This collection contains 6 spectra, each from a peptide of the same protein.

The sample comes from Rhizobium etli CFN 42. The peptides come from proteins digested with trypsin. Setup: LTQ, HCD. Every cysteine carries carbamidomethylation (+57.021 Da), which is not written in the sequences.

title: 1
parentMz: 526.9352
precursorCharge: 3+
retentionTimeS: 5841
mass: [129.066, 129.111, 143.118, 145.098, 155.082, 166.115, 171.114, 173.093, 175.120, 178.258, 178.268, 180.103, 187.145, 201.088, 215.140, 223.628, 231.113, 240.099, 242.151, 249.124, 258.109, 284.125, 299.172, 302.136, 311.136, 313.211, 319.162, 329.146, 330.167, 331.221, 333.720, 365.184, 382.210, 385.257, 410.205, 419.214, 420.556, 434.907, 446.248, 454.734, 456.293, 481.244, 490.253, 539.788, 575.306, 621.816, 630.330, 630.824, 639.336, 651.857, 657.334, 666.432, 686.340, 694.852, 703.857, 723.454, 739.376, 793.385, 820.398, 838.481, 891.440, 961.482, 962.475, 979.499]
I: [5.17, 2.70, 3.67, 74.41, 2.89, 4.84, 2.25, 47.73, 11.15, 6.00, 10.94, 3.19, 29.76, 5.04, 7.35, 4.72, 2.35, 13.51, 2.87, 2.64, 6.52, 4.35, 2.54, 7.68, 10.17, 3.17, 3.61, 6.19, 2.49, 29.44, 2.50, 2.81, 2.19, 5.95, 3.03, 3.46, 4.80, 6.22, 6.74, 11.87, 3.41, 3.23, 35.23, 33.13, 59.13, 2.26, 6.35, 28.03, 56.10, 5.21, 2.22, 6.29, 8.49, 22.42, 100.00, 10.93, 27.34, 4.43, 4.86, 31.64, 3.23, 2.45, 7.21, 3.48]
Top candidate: TAEQAVAAYLDDRR (99%)
What each peak is: 175.120 (y1 +R) | 331.221 (y2 +R) | 166.115 (y2(2+)) | 446.248 (y3 +D) | 223.628 (y3(2+)) | 419.214 (y6(2+) +YLD) | 454.734 (y7(2+) +A) | 979.499 (y8 +A) | 490.253 (y8(2+)) | 539.788 (y9(2+) +V) | 575.306 (y10(2+) +A) | 639.336 (y11(2+) +Q) | 703.857 (y12(2+) +E) | 739.376 (y13(2+) +A) | 173.093 (b2 +TA) | 302.136 (b3 +E) | 313.211 (y2-H2O) | 657.334 (y5-NH3) | 820.398 (y6-NH3) | 891.440 (y7-NH3) | 961.482 (y8-H2O) | 962.475 (y8-NH3) | 481.244 (y8-H2O(2+)) | 630.330 (y11-H2O(2+)) | 630.824 (y11-NH3(2+)) | 694.852 (y12-H2O(2+)) | 155.082 (b2-H2O) | 284.125 (b3-H2O) | 145.098 (a2) | 143.118 (AV-CO internal) | 171.114 (AV internal) | 201.088 (AE internal) | 240.099 (EQ-H2O internal) | 242.151 (AVA internal) | 258.109 (EQ internal) | 299.172 (QAV internal) | 311.136 (AEQ-H2O internal) | 329.146 (AEQ internal)

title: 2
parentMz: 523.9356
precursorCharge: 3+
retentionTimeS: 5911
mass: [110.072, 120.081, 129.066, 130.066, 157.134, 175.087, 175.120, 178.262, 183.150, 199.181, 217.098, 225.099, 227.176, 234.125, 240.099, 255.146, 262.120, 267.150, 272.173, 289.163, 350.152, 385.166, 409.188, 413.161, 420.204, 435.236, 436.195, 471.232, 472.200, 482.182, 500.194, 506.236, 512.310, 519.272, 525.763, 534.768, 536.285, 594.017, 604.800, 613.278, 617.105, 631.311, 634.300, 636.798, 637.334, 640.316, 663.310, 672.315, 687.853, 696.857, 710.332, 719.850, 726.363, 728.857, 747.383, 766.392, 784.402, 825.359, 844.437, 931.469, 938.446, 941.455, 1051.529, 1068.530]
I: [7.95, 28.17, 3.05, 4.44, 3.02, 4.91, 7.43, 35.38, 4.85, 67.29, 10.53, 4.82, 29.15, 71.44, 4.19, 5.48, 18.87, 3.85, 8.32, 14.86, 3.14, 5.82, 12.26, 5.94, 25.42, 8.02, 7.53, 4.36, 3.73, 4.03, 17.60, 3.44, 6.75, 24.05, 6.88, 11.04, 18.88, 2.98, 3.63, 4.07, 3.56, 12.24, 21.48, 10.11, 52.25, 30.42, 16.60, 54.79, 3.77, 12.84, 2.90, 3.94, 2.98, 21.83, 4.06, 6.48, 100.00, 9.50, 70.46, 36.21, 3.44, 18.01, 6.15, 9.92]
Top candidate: ILAGM(+15.99)HSPLDVMGGR (85%); else ILSGMHSPLDVMGGR (10%)
More than one sequence is compatible with the scan.
What each peak is for the first candidate: 175.120 (y1 +R) | 289.163 (y3 +GG) | 420.204 (y4 +M) | 519.272 (y5 +V) | 634.300 (y6 +D) | 747.383 (y7 +L) | 844.437 (y8 +P) | 931.469 (y9 +S) | 1068.530 (y10 +H) | 534.768 (y10(2+)) | 636.798 (y12(2+) +GM(+15.99)) | 672.315 (y13(2+) +A) | 728.857 (y14(2+) +L) | 227.176 (b2 +IL) | 726.363 (b7) | 1051.529 (b10 +PLD) | 525.763 (y10-H2O(2+)) | 604.800 (y12-CH4SO(2+)) | 640.316 (y13-CH4SO(2+)) | 663.310 (y13-H2O(2+)) | 696.857 (y14-CH4SO(2+)) | 719.850 (y14-H2O(2+)) | 199.181 (a2) | 129.066 (AG internal) | 225.099 (HS internal) | 413.161 (AGM(+15.99)H internal) | 110.072 (Imm-H)
Probably co-isolated: NFFTTYPR (2+, m/z 523.26): 262.120 (b2) | 272.173 (y2) | 409.188 (b3) | 435.236 (y3) | 536.285 (y4) | 637.334 (y5) | 784.402 (y6)

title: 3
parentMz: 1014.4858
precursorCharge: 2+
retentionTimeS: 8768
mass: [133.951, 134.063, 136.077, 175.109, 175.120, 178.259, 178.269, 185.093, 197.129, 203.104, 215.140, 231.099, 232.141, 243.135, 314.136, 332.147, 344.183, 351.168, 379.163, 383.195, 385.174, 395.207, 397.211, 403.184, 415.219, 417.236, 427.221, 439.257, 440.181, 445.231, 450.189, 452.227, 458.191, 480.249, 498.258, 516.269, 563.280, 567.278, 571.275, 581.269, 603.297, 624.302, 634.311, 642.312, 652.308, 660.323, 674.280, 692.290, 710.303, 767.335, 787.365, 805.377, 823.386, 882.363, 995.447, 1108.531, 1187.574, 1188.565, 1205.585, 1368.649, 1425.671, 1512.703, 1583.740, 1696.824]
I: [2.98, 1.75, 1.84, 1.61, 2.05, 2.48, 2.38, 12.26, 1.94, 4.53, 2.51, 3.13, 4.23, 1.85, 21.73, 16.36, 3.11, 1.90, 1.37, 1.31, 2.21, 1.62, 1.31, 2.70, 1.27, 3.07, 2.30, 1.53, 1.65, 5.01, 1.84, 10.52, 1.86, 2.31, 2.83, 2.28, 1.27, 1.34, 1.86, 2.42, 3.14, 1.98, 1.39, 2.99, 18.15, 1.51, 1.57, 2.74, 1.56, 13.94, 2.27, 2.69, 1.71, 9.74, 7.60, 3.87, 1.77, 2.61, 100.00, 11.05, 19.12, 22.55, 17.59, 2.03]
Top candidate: TTEIASGYPLLDDAEGYGR (99%)
What each peak is: 175.120 (y1 +R) | 232.141 (y2 +G) | 395.207 (y3 +Y) | 452.227 (y4 +G) | 581.269 (y5 +E) | 652.308 (y6 +A) | 767.335 (y7 +D) | 882.363 (y8 +D) | 995.447 (y9 +L) | 1108.531 (y10 +L) | 1205.585 (y11 +P) | 1368.649 (y12 +Y) | 1425.671 (y13 +G) | 1512.703 (y14 +S) | 1583.740 (y15 +A) | 1696.824 (y16 +I) | 203.104 (b2 +TT) | 332.147 (b3 +E) | 445.231 (b4 +I) | 516.269 (b5 +A) | 603.297 (b6 +S) | 660.323 (b7 +G) | 823.386 (b8 +Y) | 1187.574 (y11-H2O) | 1188.565 (y11-NH3) | 185.093 (b2-H2O) | 314.136 (b3-H2O) | 427.221 (b4-H2O) | 498.258 (b5-H2O) | 642.312 (b7-H2O) | 805.377 (b8-H2O) | 175.109 (a2) | 417.236 (a4) | 215.140 (EI-CO internal) | 231.099 (TE internal) | 243.135 (EI internal) | 344.183 (TEI internal) | 379.163 (ASGY internal) | 415.219 (TEIA internal) | 439.257 (PLLD internal) | 136.077 (Imm-Y)

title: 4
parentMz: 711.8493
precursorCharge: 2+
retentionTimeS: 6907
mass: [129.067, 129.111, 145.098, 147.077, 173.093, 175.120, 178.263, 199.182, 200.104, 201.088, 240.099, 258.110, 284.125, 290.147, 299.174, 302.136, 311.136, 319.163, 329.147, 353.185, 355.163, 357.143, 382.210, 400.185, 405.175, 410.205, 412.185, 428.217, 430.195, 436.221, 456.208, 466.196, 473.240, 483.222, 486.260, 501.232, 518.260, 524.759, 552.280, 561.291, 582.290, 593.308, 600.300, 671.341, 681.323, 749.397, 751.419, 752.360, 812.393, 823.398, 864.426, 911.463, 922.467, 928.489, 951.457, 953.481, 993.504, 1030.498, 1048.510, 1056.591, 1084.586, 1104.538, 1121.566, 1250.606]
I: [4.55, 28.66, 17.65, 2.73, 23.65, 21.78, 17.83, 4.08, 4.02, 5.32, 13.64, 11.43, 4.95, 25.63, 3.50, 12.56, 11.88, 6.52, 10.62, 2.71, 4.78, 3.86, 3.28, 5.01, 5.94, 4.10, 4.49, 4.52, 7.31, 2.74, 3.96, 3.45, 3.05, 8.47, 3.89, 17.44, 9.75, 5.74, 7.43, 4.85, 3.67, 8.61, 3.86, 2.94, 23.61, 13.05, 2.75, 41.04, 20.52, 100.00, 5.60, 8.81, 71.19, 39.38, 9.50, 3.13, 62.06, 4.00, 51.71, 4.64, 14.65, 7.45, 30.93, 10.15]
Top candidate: TAEQAVAAYLDDR (99%)
What each peak is: 175.120 (y1 +R) | 290.147 (y2 +D) | 405.175 (y3 +D) | 518.260 (y4 +L) | 681.323 (y5 +Y) | 752.360 (y6 +A) | 823.398 (y7 +A) | 922.467 (y8 +V) | 993.504 (y9 +A) | 1121.566 (y10 +Q) | 561.291 (y10(2+)) | 1250.606 (y11 +E) | 173.093 (b2 +TA) | 302.136 (b3 +E) | 430.195 (b4 +Q) | 501.232 (b5 +A) | 600.300 (b6 +V) | 671.341 (b7 +A) | 1104.538 (y10-NH3) | 552.280 (y10-H2O(2+)) | 284.125 (b3-H2O) | 412.185 (b4-H2O) | 483.222 (b5-H2O) | 582.290 (b6-H2O) | 145.098 (a2) | 473.240 (a5) | 200.104 (QA internal) | 201.088 (AE internal) | 240.099 (EQ-H2O internal) | 258.110 (EQ internal) | 299.174 (QAV internal) | 311.136 (AEQ-H2O internal) | 329.147 (AEQ internal) | 400.185 (AEQA internal) | 428.217 (EQAV internal)

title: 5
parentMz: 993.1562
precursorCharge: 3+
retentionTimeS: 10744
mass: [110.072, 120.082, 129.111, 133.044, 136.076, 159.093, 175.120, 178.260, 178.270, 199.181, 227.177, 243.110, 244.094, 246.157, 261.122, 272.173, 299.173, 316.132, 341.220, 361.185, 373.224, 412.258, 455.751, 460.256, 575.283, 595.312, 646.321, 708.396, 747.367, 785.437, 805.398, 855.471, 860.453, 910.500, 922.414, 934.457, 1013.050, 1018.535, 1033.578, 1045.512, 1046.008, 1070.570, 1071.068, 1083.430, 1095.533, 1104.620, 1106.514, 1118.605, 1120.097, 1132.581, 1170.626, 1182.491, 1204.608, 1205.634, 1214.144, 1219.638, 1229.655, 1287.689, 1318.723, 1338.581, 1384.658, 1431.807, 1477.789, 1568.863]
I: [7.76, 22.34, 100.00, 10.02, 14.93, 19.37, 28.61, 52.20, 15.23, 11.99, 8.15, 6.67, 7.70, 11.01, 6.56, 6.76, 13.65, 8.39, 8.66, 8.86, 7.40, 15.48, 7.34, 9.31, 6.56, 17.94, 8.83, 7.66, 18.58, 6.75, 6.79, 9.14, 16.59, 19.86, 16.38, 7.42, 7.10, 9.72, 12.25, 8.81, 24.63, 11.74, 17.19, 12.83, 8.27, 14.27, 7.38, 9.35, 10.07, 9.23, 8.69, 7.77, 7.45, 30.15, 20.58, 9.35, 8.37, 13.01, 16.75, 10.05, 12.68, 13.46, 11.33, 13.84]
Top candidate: GDACFSTVDTNAAVHLLSGFLEIWTPR (99%)
What each peak is: 175.120 (y1 +R) | 272.173 (y2 +P) | 373.224 (y3 +T) | 1118.605 (y9) | 1205.634 (y10 +S) | 1318.723 (y11 +L) | 1431.807 (y12 +L) | 1568.863 (y13 +H) | 1013.050 (y18(2+)) | 1070.570 (y19(2+) +D) | 1120.097 (y20(2+) +V) | 1170.626 (y21(2+) +T) | 1214.144 (y22(2+) +S) | 1287.689 (y23(2+) +F) | 244.094 (b3 +GDA) | 110.072 (Imm-H) | 120.082 (Imm-F) | 133.044 (Imm-C(cam)) | 159.093 (Imm-W) | 1071.068 (y19(2+) 13C)

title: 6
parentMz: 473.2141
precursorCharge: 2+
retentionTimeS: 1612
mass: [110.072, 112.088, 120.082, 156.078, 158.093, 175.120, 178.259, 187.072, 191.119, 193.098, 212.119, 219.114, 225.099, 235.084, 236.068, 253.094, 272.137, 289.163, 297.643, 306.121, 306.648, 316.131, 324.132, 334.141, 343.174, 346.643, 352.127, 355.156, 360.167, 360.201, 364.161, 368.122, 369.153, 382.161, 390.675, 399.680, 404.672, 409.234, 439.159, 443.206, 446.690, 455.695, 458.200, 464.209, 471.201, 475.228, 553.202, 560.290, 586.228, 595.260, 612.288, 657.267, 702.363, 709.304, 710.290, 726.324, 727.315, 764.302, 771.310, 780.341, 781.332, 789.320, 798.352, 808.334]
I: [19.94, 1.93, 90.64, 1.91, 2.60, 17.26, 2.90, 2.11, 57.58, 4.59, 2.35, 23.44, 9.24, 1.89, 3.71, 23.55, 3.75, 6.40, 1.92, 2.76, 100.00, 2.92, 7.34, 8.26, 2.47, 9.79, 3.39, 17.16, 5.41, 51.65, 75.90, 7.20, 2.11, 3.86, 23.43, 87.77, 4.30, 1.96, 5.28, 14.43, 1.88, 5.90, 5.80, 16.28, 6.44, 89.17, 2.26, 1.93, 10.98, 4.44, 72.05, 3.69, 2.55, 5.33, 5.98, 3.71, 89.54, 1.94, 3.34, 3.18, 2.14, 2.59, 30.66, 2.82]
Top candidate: FADHDANR (99%)
What each peak is: 175.120 (y1 +R) | 289.163 (y2 +N) | 360.201 (y3 +A) | 475.228 (y4 +D) | 612.288 (y5 +H) | 306.648 (y5(2+)) | 727.315 (y6 +D) | 364.161 (y6(2+)) | 798.352 (y7 +A) | 399.680 (y7(2+)) | 219.114 (b2 +FA) | 334.141 (b3 +D) | 471.201 (b4 +H) | 586.228 (b5 +D) | 657.267 (b6 +A) | 771.310 (b7 +N) | 158.093 (y1-NH3) | 272.137 (y2-NH3) | 343.174 (y3-NH3) | 458.200 (y4-NH3) | 595.260 (y5-NH3) | 297.643 (y5-H2O(2+)) | 709.304 (y6-H2O) | 710.290 (y6-NH3) | 355.156 (y6-H2O(2+)) | 780.341 (y7-H2O) | 781.332 (y7-NH3) | 390.675 (y7-H2O(2+)) | 316.131 (b3-H2O) | 191.119 (a2) | 443.206 (a4) | 464.209 (precursor-H2O(2+)) | 187.072 (AD internal) | 225.099 (DH-CO internal) | 253.094 (DH internal) | 324.132 (ADH internal) | 368.122 (DHD internal) | 439.159 (ADHD internal) | 110.072 (Imm-H) | 112.088 (Imm-R-NH3) | 120.082 (Imm-F)

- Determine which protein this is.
  Phosphatase protein (RHE_CH03318, Q2K504).

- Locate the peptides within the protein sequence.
  GDACFSTVDTNAAVHLLSGFLEIWTPR (106-132), TAEQAVAAYLDDR (189-201), TAEQAVAAYLDDRR (189-202), ILAGMHSPLDVMGGR (359-373), FADHDANR (430-437), TTEIASGYPLLDDAEGYGR (486-504).

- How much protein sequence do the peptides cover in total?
  Coverage = 83/694 residues = 12%.